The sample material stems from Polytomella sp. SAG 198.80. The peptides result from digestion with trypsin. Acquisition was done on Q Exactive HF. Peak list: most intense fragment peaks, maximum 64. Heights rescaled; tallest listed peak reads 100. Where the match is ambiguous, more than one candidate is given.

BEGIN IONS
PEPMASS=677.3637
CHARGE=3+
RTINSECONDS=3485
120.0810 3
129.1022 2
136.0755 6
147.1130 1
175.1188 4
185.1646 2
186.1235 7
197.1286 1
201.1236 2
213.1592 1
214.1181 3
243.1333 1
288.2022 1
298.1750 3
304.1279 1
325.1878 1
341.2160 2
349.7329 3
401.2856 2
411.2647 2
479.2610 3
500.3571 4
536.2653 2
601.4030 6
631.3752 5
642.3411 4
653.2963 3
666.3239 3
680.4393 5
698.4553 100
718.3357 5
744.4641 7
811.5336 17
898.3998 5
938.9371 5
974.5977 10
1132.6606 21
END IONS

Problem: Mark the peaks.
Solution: y1+ +R = 175.1188, y2+ +L = 288.2022, y3+ +I = 401.2856, y4+ +V = 500.3571, y5+ +T = 601.4030, y6+ +P = 698.4553, y6++ = 349.7329, y7+ +L = 811.5336, y8+ +Y = 974.5977, y10+ +GT = 1132.6606, b2+ +NV = 214.1181, b8+ = 898.3998, y6-H2O+ = 680.4393, y6-NH3++ = 341.2160, a2+ = 186.1235, internal VI-CO = 185.1646, internal TV = 201.1236, internal VI = 213.1592, internal PTV = 298.1750, imm. Y = 136.0755

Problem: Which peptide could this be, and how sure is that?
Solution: NVIGMGYYGTYLPTVILR
Reliability: very high, 99%
Competing matches: n/a

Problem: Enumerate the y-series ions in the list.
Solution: y1, y2, y3, y4, y5, y6, y7, y8 and y10.

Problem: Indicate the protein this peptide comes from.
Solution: Glycine cleavage system P-protein N-terminal domain-containing protein (PPAR00522_LOCUS19934, A0A7S0VS26, Polytomella parva), residues 177 to 194.

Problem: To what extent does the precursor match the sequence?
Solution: Theoretical m/z 677.3642; mass error -0.7 ppm.